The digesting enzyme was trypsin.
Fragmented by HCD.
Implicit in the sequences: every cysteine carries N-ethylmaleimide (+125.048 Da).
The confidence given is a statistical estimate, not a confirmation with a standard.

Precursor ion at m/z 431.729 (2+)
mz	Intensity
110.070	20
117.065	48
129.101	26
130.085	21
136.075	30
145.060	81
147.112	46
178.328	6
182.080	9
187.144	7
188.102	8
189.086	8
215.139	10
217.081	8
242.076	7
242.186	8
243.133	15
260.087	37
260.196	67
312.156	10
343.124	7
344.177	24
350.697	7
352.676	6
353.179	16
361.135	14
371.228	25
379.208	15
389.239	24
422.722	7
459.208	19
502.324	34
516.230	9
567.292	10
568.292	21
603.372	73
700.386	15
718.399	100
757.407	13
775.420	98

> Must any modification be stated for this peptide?
No, there is none to report.

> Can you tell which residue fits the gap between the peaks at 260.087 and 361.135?
Gap of 101.048 observed, consistent with residue mass 101.048 for threonine (T).

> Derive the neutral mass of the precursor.
With 1.00728 as the proton mass, (m/z − 1.00728) × 2 = 861.443 Da.

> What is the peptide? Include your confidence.
SGDTLEIK - very strong, 99%

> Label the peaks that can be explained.
117.065 a2, 129.101 y1-H2O, 130.085 y1-NH3, 145.060 b2, 147.112 y1, 187.144 internal TL-CO, 189.086 internal DT-CO, 215.139 internal TL, 217.081 internal DT, 242.076 b3-H2O, 242.186 y2-H2O, 243.133 internal LE, 260.087 b3, 260.196 y2, 343.124 b4-H2O, 350.697 y6-H2O²⁺, 361.135 b4, 371.228 y3-H2O, 379.208 y7-H2O²⁺, 389.239 y3, 422.722 prec-H2O²⁺, 459.208 internal DTLE, 502.324 y4, 603.372 y5, 700.386 y6-H2O, 718.399 y6, 757.407 y7-H2O, 775.420 y7

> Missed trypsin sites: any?
There are none.

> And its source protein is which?
3-oxo-5-alpha-steroid 4-dehydrogenase-domain containing protein (AAT19DRAFT_16241, A0A2T0A633, Rhodotorula toruloides), residues 91 to 98 (other genes whose proteins hold it: 3).

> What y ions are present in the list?
y1, y2, y3, y4, y5, y6 and y7.